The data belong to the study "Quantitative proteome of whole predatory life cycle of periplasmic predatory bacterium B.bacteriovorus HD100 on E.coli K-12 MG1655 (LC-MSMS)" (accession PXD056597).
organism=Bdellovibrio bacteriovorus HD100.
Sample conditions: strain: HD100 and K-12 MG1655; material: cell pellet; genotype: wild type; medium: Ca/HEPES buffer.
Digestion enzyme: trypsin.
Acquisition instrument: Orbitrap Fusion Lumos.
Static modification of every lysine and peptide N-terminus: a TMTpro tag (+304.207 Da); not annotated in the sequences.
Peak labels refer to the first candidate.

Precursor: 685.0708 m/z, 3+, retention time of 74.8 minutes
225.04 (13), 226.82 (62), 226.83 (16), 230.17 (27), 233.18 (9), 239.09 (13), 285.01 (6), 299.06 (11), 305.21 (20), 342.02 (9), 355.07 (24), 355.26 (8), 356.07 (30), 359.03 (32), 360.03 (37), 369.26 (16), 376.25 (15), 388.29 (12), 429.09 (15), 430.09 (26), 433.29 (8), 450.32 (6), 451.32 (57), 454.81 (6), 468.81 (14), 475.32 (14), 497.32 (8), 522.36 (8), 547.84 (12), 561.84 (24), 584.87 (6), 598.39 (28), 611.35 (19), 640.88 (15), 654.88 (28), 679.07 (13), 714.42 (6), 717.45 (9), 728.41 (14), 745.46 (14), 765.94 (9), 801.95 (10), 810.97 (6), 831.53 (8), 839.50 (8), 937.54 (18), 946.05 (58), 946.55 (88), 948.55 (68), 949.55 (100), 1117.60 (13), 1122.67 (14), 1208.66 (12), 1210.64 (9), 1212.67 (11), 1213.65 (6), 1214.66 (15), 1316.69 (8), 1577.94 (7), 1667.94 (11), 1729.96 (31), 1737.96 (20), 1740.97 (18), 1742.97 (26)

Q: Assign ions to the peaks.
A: 451.32 y1, 654.88 b6(2+), 598.39 y2, 561.84 b5(2+), 305.21 tag ion, 369.26 b1(2+), 745.46 y3, 468.81 b3(2+), 1122.67 b5, 728.41 b7(2+), 1117.60 y6, 679.07 prec-H2O(3+), 801.95 b8(2+), 433.29 b2(2+), 497.32 b4(2+), 1316.69 y8

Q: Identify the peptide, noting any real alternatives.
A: KQAGEWFFK (0.99)

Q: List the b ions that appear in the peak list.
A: b1, b2, b3, b4, b5, b6, b7 and b8.

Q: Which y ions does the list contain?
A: y1, y2, y3, y6 and y8.

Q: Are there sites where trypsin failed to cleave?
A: 1, located after K1.

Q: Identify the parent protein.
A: YchJ-like middle NTF2-like domain-containing protein (Bd1316, Q6MNE2), residues 113 to 121.